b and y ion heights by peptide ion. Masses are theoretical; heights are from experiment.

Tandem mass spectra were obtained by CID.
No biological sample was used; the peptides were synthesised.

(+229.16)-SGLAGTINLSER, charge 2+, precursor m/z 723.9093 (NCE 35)
304.1616=4%(y2) 317.2022=24%(b1) 374.2237=47%(b2)
391.1936=10%(y3) 445.2405=2%(y8++) 487.3078=85%(b3)
504.2776=11%(y4) 558.3448=60%(b4) 615.3663=24%(b5)
618.3206=23%(y5) 716.4140=38%(b6) 731.4046=15%(y6)
829.4981=45%(b7) 832.4523=16%(y7) 889.4738=95%(y8)
943.5410=66%(b8) 960.5109=100%(y9) 1056.6251=44%(b9)
1073.5950=20%(y10) 1130.6165=46%(y11) 1143.6571=17%(b10)
1272.6997=49%(b11)

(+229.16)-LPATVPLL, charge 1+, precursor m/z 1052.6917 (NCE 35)
342.2387=5%(y3) 343.2543=20%(b1) 440.3070=1%(b2)
441.3072=2%(y4) 511.3441=8%(b3) 612.3918=36%(b4)
613.3920=47%(y6) 710.4447=11%(y7) 711.4603=100%(b5)
921.5970=4%(b7)

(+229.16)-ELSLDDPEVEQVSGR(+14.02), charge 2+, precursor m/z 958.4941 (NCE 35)
359.2128=5%(b1) 472.2969=6%(b2) 559.3289=6%(b3)
560.3151=4%(y5) 672.4130=4%(b4) 689.3577=3%(y6)
779.3914=3%(y14++) 787.4399=32%(b5) 788.4261=12%(y7)
902.4669=90%(b6) 917.4687=3%(y8) 1014.5214=100%(y9)
1128.5623=6%(b8) 1129.5483=25%(y10) 1227.6306=4%(b9)
1244.5753=6%(y11) 1356.6732=4%(b10) 1357.6594=5%(y12)
1444.6914=6%(y13) 1484.7318=1%(b11) 1557.7755=4%(y14)
1583.8002=1%(b12) 1727.8536=2%(b14)

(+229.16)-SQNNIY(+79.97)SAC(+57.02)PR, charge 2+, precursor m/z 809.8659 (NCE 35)
272.1717=70%(y2) 317.2022=21%(b1) 417.1542=11%(y6++)
432.2024=34%(y3) 445.2608=31%(b2) 473.6963=9%(y7++)
503.2395=19%(y4) 559.3038=50%(b3) 587.7392=6%(y9++)
590.2715=39%(y5) 673.3467=53%(b4) 786.4307=69%(b5)
833.3011=52%(y6) 946.3853=32%(y7) 1029.4604=43%(b6)
1060.4281=43%(y8) 1116.4924=10%(b7) 1174.4711=45%(y9)
1187.5295=42%(b8) 1302.5297=4%(y10) 1347.5602=100%(b9)
1444.6129=26%(b10)